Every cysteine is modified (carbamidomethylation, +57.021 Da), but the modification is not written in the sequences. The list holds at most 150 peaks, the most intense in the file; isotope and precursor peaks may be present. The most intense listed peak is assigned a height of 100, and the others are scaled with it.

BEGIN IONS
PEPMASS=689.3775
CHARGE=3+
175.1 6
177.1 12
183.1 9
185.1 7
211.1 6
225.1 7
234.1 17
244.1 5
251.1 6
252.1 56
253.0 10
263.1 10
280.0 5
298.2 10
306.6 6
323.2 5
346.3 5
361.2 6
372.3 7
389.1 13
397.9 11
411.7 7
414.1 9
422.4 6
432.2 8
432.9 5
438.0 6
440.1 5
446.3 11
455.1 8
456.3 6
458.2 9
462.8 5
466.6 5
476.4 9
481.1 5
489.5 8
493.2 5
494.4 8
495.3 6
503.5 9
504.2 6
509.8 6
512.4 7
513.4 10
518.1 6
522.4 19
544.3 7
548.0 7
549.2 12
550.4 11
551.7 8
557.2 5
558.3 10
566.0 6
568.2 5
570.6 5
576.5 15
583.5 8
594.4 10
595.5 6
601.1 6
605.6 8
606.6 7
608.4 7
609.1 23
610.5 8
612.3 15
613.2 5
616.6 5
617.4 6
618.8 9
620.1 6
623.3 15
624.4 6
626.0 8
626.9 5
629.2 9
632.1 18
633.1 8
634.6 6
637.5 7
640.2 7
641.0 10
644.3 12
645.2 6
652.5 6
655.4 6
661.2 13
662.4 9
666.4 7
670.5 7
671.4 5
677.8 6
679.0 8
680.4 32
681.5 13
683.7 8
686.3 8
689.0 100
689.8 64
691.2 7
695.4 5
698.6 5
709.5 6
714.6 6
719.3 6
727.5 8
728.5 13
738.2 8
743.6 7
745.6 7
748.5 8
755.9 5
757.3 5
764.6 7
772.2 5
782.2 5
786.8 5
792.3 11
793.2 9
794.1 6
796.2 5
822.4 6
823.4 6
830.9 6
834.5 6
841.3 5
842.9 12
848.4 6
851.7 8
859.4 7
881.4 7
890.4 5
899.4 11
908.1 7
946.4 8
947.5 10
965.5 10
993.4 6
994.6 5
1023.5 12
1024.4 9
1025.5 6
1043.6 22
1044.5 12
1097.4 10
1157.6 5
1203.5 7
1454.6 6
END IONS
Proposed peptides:
#1 K[Label:13C(6)15N(2)]DHSK[Label:13C(6)15N(2)]PISNPSDNK[Label:13C(6)15N(2)]ELPK[Label:13C(6)15N(2)], 99%
Formula: C63[13C]24H144N18[15N]8O30
Error: -0.1 ppm
Explained intensity: 19%
Protein's organism: Homo sapiens
Precursor neutral mass: 2065.111 Da
Interpreted peaks:
- b2-H2O or y2-H2O, 234.1
- y2 or b2, 252.1
- a3, 361.2
- b3, 389.1
- b4-H2O, 458.2
- b9(2+), 512.4
- y9(2+), 522.4
- y16(3+) or b16(3+), 605.6
- b5, 612.3
- b5 13C, 613.2
- y14(2+), 796.2
- b7, 822.4
- b15-NH3(2+) or b15-H2O(2+), 842.9
- y7, 859.4
- y8, 946.4
- y17(2+), 965.5
- b9, 1023.5
- b9 13C, 1024.4
- y9, 1043.6
- y9 13C, 1044.5
- y10, 1157.6

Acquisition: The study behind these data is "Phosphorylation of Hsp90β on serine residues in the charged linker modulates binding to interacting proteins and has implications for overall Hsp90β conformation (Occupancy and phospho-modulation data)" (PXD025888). The sample originates from Homo sapiens. Spectra from Orbitrap Fusion. Fragment tolerance: 0.5 m/z.